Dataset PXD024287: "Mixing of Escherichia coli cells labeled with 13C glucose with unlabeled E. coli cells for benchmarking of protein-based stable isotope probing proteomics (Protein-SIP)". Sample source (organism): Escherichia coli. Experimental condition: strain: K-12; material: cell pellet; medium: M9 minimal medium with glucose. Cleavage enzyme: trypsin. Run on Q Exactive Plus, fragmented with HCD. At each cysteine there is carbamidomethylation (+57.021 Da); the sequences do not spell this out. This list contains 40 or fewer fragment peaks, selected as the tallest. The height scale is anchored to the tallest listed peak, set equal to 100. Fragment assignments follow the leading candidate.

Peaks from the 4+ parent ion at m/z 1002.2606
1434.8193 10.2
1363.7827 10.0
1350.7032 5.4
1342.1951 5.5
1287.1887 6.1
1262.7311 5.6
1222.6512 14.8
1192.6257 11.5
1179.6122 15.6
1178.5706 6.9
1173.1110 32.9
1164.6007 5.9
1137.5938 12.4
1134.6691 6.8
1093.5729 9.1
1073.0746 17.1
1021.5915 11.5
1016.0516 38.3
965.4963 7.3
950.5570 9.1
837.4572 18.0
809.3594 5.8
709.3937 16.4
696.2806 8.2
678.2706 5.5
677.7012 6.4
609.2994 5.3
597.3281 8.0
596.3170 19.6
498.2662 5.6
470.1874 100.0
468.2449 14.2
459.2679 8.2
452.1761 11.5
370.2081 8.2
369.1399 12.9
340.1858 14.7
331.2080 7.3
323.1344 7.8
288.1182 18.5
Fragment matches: y3 +VGR 331.2080 | y4 +Q 459.2679 | y5 +H 596.3170 | y7 +QL 837.4572 | y8 +L 950.5570 | y9 +A 1021.5915 | y10 +L 1134.6691 | y11 +Q 1262.7311 | y12 +T 1363.7827 | y13 +A 1434.8193 | y19^2+ 1016.0516 | y19^3+ 677.7012 | y20^2+ +N 1073.0746 | y21^2+ +E 1137.5938 | y22^2+ +A 1173.1110 | y23^2+ +V 1222.6512 | y25^2+ +QQ 1350.7032 | y32^3+ 1179.6122 | b4 369.1399 | b5 +T 470.1874 | b7 +PE 696.2806 | b8 +I 809.3594 | b11 +QQL 1178.5706 | y13-NH3^2+ 709.3937 | y22-NH3^2+ 1164.6007 | y25-NH3^2+ 1342.1951 | b5-H2O 452.1761 | b7-H2O 678.2706 | internal ADT 288.1182 | internal PEI 340.1858 | internal IQQ 370.2081 | internal PEIQ 468.2449 | internal QQLQ 498.2662
Putative peptide: [Gln->pyro-Glu]-QAADTPEIQQLQQQVAENPEDAALATQLALQLHQVGR
Confidence in the match: very high
Alternative assignments: -
Chemical formula: C171H277N51O60; Monoisotopic mass: 4005.0192 Da; Share of listed intensity explained: 90%; Backbone bonds with an ion: 21 of 36; Observed mass: 4005.013 Da